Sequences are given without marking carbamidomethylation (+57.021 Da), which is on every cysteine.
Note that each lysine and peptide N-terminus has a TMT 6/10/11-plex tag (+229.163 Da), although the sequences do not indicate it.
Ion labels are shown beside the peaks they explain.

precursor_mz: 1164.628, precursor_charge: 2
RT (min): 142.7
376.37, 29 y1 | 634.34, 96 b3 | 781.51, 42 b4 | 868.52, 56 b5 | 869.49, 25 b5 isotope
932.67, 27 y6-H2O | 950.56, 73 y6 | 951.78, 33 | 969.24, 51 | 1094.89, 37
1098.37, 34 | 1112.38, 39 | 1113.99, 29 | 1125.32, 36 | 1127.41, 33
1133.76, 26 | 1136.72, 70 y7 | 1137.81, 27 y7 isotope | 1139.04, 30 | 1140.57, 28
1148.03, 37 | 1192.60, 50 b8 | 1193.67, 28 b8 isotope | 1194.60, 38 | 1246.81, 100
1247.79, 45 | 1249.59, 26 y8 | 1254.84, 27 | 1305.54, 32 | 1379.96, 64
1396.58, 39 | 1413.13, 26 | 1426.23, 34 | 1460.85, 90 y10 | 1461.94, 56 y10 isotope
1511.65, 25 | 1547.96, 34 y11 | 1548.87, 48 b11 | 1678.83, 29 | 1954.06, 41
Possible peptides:
- FQEFSPNLWGLEFQK (confident)
Modifications: only the fixed ones
Bond coverage: 8 of 14
Protein: Ephrin-B2 (EFNB2, P52799)
Protein positions: 114-128
Neutral mass: 2327.241 Da
Order taken from the database: F1-E3, P6-N7, G10-L11, E12-Q14

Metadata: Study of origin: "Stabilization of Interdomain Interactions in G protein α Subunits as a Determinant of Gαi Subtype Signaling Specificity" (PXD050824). Sample origin: Homo sapiens. Cleavage enzyme: trypsin. Fragmentation by CID; spectra measured on Orbitrap Fusion. Low-resolution MS/MS; allow 0.5 m/z on fragment masses.